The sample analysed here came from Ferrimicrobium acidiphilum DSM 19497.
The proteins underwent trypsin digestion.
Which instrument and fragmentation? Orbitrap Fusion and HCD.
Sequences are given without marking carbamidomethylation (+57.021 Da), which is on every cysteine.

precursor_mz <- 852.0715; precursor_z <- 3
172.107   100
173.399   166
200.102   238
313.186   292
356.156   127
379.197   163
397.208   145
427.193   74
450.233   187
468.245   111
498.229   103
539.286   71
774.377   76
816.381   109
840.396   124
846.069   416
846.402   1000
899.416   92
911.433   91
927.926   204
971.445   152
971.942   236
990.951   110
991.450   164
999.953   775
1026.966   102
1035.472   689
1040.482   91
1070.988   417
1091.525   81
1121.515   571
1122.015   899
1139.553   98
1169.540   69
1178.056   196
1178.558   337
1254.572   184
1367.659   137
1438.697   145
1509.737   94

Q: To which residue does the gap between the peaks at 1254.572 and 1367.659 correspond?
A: The peaks are 113.087 apart, matching leucine or isoleucine (L/I) with residue mass 113.084.

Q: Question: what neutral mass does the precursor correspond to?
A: Subtract 1.00728 from the m/z and multiply the result by 3: 2553.193 Da.

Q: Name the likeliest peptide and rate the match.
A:
1. QAITAAGSGCQAALDVEHYLAAHEA (prob. 99%)

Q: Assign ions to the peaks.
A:
846.402	precursor-NH3+++
1122.015	y22++ 13C
999.953	y19++
1035.472	y20++
1121.515	y22++
1070.988	y21++
846.069	precursor-H2O+++
1178.558	y23++ 13C
313.186	b3
200.102	b2
971.942	y18++ 13C
927.926	y17++
1178.056	y23++
1254.572	y11
991.450	y19-NH3++
971.445	y18++
1438.697	y13
397.208	b4-NH3
1367.659	y12
356.156	y3
468.245	b5-NH3
990.951	y19-H2O++
498.229	y5
1026.966	y20-NH3++
172.107	a2
1139.553	y10
1509.737	y14
899.416	y16++
1040.482	y9
911.433	y8
1091.525	b22-NH3++
774.377	y7
427.193	y4
539.286	b6-NH3
1169.540	b13-H2O

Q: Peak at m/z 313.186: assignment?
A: The ion observed at m/z 313.186 is b3. It represents the first 3 residues (QAI), charge 1+.